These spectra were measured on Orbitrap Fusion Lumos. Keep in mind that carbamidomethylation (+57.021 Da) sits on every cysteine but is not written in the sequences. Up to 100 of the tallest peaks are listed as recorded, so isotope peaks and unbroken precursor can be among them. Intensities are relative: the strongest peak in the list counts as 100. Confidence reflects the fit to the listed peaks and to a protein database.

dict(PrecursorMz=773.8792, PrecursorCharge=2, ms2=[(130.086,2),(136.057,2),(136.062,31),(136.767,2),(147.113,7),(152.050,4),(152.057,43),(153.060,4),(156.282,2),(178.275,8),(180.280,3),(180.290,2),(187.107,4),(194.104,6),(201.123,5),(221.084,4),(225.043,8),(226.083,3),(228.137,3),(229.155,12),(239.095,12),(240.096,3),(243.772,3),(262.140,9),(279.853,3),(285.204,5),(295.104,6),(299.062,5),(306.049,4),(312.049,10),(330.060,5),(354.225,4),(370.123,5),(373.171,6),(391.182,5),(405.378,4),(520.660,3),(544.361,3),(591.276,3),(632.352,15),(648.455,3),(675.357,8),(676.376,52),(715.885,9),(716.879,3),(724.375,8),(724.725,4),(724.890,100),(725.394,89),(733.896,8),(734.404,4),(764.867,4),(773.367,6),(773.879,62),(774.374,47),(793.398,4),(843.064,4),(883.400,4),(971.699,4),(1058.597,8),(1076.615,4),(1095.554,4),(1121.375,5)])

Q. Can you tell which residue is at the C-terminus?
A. Residue: lysine (K).

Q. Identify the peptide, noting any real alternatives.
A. RKS[Phospho]VLETYVEDK, 0.99

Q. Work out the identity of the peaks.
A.
- y1-NH3, 130.086
- y1, 147.113
- y2, 262.140
- b2, 285.204
- b3-H3PO4, 354.225
- y3-H2O, 373.171
- y3, 391.182
- precursor-H3PO4²⁺, 724.890
- precursor-H3PO4²⁺ iso1, 725.394
- precursor-H2O²⁺, 764.867
- precursor²⁺, 773.879
- precursor²⁺ iso1, 774.374
- b6, 793.398
- y7, 883.400
- b9-H3PO4, 1058.597
- y9, 1095.554

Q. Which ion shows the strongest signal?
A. Ion: precursor-H3PO4²⁺. m/z: 724.890. Corresponds to the whole peptide after loss of phosphoric acid.

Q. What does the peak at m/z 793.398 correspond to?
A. m/z 793.398 = b6; the first 6 residues (RKSVLE), charge 1+.

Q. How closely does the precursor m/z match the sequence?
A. Computed m/z 773.8793, giving -0.1 ppm error.

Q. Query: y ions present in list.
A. y1, y2, y3, y7 and y9.